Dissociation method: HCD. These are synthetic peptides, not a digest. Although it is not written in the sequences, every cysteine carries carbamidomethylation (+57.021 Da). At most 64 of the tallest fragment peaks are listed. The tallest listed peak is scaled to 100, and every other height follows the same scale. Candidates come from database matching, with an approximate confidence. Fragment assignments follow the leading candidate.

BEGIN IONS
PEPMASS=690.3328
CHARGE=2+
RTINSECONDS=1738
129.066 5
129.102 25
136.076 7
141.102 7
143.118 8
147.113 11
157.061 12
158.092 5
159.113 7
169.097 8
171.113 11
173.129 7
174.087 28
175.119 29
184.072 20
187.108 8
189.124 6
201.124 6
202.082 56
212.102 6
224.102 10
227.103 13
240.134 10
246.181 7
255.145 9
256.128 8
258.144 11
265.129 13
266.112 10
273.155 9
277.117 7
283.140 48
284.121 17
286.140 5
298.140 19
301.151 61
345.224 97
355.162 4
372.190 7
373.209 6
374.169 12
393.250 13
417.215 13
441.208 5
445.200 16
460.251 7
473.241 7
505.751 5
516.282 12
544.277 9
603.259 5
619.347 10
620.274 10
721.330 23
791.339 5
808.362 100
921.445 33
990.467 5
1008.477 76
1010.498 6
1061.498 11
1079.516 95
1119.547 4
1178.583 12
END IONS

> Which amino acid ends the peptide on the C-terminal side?
It is arginine (R).

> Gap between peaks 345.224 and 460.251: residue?
The residue matching the gap of 115.027 is aspartate (D), residue mass 115.027.

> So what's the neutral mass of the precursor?
The m/z less the proton mass (1.00728), all multiplied by 2, is 1378.651 Da.

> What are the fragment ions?
  175.119 y1
  345.224 y3
  460.251 y4
  721.330 y6
  808.362 y7
  921.445 y8
  1008.477 y9
  1079.516 y10
  1178.583 y11
  202.082 b2
  301.151 b3
  372.190 b4
  158.092 y1-NH3
  603.259 y5-NH3
  791.339 y7-NH3
  990.467 y9-H2O
  1061.498 y10-H2O
  184.072 b2-H2O
  283.140 b3-H2O
  284.121 b3-NH3
  355.162 b4-NH3
  441.208 b5-H2O
  174.087 a2
  273.155 a3
  143.118 int(VA-CO)
  159.113 int(SV-CO)
  169.097 int(SV-H2O)
  171.113 int(VA)
  173.129 int(SI-CO)
  187.108 int(SV)
  201.124 int(SI)
  240.134 int(SVA-H2O)
  258.144 int(SVA)
  286.140 int(DGL)

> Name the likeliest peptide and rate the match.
{"NSVASISTCDGLR": "very strong"}

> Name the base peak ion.
The peak at m/z 808.362 comes from y7, that is, the last 7 residues (STCDGLR), charge 1+.